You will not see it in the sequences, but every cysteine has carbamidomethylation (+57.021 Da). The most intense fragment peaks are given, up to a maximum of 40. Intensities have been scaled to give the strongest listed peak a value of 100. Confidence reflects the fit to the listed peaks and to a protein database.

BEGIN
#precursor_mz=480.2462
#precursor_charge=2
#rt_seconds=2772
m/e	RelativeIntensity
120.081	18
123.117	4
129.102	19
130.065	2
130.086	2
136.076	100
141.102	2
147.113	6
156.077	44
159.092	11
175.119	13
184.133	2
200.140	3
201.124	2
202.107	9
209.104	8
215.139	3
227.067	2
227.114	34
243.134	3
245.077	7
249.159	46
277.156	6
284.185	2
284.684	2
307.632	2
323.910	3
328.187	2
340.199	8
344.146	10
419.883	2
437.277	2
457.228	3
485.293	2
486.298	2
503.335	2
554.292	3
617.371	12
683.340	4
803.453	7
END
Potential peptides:
1. YLEDVIAH: 0.98
Modifications: none; Error: +1.9 ppm; Matched intensity: 68%; Cleavages seen: 5 of 7; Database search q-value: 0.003
Identified fragments:
156.077	y1
227.114	y2
340.199	y3
554.292	y5
683.340	y6
277.156	b2
209.104	y2-H2O
249.159	a2
215.139	internal LE-CO
227.067	internal ED-H2O
243.134	internal LE
245.077	internal ED
328.187	internal DVI
344.146	internal EDV
457.228	internal LEDV
136.076	Y immonium

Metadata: The sample originates from Arabidopsis thaliana. Recorded for this sample: material: seedlings; time: 10 days growth; medium: liquid half-strength Murashige and Skoog with 1% sucrose; extract: microsomal fraction, anti-GFP immunoprecipitation. Proteins were subjected to digestion with trypsin. Acquired on Q Exactive HF with HCD.